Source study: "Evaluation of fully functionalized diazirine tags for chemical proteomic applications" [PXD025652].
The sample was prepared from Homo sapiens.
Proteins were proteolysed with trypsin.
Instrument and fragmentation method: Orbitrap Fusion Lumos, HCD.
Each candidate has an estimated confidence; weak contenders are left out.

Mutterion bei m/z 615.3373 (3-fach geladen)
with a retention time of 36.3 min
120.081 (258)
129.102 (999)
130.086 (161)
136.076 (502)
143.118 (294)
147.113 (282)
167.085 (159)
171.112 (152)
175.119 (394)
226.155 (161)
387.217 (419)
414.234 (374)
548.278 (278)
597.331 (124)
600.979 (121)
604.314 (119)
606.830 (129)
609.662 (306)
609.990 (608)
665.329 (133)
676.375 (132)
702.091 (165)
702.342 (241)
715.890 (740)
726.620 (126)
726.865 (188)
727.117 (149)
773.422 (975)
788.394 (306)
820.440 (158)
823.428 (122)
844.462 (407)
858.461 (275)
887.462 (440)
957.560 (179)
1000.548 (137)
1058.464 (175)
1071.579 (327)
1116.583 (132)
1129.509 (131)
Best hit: KGLDPYNVLAPKGASGTR [confident]
Mods: none | Calculated monoisotopic mass: 1842.9952 Da | Intensity explained: 63% | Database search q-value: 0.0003 | From protein: Cytochrome c oxidase subunit 5B, mitochondrial (COX5B, P10606) | Residues: 57-74 | Taxon: Homo sapiens | Observed mass: 1842.990 Da
Annotation:
| m/z | ion |
|---|---|
| 136.076 | imm. Y |
| 143.118 | GL-CO internal |
| 171.112 | GL internal |
| 175.119 | y1+ |
| 226.155 | PK internal |
| 387.217 | y8++ |
| 414.234 | b4+ |
| 548.278 | y6+ |
| 609.662 | precursor-NH3+++ |
| 609.990 | precursor-NH3+++ M+1 |
| 676.375 | y7+ |
| 715.890 | y14++ |
| 773.422 | y8+ |
| 788.394 | b7+ |
| 844.462 | y9+ |
| 858.461 | y17++ |
| 887.462 | b8+ |
| 1000.548 | b9+ |
| 1071.579 | b10+ |